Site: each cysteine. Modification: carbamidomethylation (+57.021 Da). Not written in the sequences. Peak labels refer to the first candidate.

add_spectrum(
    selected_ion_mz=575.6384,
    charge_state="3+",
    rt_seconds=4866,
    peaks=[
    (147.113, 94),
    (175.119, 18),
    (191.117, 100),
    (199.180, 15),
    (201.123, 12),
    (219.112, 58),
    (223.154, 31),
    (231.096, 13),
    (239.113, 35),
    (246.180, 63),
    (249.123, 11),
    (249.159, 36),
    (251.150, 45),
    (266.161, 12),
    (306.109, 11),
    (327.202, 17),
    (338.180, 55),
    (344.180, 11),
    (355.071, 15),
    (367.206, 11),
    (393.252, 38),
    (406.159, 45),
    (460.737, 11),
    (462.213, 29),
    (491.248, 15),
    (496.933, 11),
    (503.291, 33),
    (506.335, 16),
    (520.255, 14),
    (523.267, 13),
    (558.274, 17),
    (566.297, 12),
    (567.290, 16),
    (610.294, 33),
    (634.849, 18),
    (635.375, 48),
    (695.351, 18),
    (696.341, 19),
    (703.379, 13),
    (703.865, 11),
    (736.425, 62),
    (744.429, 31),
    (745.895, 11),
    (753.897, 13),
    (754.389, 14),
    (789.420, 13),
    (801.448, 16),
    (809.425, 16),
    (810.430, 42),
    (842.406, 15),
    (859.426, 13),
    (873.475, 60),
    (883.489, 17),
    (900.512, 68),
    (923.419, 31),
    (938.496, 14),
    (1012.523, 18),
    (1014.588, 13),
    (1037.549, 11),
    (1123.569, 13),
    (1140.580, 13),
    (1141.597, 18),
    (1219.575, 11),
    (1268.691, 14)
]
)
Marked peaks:
y1	147.113
a2	191.117
b2	219.112
internal TE	231.096
internal TH	239.113
y2	246.180
internal FT	249.123
internal HK	266.161
internal TEL	344.180
internal THK	367.206
y3	393.252
internal FTEL	491.248
y4	506.335
b10++	610.294
y10++	634.849
y5	635.375
b6-H2O	695.351
b6-NH3	696.341
y11++	703.379
y6	736.425
y12++	753.897
y13++	789.420
b7	842.406
y7	883.489
y8	1012.523
y9-NH3	1123.569
y9	1140.580
b10	1219.575
y10	1268.691
Sequences that fit:
* FATHKQEFTELFVK 99%
Calculated monoisotopic mass: 1723.8934 Da; Precursor mass error: +0.0 ppm; Matched intensity: 50%; Organism: Bdellovibrio bacteriovorus; Measured neutral mass: 1723.893 Da

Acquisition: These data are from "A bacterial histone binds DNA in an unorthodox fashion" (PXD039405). The sample: organism: Bdellovibrio bacteriovorus; material: cells; extract: whole cell extract; method: Q Exactive, HCD, 120 min gradient. The proteins underwent trypsin digestion. Note that fragmentation was by HCD.